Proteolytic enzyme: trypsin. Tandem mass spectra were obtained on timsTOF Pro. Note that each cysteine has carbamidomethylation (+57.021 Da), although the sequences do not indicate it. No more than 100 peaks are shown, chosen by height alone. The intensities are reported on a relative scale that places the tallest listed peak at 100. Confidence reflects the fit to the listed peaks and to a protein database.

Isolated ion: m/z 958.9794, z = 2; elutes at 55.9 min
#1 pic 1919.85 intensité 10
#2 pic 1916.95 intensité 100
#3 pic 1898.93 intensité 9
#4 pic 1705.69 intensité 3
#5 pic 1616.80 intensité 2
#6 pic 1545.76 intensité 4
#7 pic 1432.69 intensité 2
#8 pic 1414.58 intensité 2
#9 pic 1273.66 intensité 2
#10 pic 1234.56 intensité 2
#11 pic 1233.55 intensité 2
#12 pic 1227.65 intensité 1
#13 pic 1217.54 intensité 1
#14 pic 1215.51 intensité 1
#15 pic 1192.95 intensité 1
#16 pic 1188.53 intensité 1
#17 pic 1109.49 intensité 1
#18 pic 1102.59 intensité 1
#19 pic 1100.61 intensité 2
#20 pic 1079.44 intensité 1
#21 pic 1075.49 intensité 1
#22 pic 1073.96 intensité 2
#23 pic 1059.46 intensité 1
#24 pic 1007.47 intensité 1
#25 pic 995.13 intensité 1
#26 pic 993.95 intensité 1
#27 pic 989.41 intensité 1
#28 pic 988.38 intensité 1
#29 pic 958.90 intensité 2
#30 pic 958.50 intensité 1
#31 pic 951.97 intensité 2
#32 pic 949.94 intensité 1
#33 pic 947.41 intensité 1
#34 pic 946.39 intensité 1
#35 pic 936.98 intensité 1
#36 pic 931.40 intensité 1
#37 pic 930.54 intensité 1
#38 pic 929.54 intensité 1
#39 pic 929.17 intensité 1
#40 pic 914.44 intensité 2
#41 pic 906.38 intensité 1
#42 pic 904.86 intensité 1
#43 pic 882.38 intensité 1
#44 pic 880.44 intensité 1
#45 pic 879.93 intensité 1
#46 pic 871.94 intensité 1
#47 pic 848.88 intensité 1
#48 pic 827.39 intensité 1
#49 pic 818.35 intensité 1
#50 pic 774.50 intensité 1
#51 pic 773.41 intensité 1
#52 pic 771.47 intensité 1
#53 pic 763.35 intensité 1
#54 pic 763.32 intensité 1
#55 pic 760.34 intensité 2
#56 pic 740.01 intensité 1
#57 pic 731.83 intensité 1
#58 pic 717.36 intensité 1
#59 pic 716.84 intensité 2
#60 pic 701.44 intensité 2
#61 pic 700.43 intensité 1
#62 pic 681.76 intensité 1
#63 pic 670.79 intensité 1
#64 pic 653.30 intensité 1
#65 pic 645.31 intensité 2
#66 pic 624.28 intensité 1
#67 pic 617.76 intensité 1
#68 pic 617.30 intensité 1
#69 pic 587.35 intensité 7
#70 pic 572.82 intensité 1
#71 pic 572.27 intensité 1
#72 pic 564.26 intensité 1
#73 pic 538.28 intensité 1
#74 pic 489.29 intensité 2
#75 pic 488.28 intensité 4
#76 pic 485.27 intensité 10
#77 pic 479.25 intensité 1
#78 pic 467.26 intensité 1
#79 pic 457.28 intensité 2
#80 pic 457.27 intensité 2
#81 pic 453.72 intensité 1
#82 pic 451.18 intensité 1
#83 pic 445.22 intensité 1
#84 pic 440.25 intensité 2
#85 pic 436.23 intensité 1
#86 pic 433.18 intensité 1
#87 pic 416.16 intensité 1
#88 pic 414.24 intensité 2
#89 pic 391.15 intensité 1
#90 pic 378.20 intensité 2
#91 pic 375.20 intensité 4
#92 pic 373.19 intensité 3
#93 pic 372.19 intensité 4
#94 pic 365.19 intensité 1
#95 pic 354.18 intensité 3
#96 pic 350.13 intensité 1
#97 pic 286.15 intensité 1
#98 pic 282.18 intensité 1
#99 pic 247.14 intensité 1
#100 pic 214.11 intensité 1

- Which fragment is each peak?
  m/z 375.20: y3 +ERA
m/z 488.28: y4 +I
m/z 587.35: y5 +V
m/z 700.43: y6 +I
m/z 771.47: y7 +A
m/z 929.54: y9 +AS
m/z 1100.61: y12 +GGG
m/z 1432.69: y15 +CN(deam)G
m/z 716.84: y15^2+
m/z 1545.76: y16 +I
m/z 1616.80: y17 +A
m/z 879.93: y19^2+ +AA
m/z 372.19: b5
m/z 485.27: b6 +I
m/z 645.31: b7 +C
m/z 760.34: b8 +N(deam)
m/z 931.40: b11 +GGG
m/z 1059.46: b13 +GA
m/z 1217.54: b15 +SA
m/z 914.44: b20^2+
m/z 354.18: b5-H2O
m/z 467.26: b6-H2O
m/z 457.28: a6
m/z 1916.95: p
m/z 489.29: y4 isotope
m/z 880.44: y19^2+ isotope
m/z 930.54: y9 isotope

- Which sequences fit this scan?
  * TGAAAICN(deam)GGGGASAIVIERA (98%)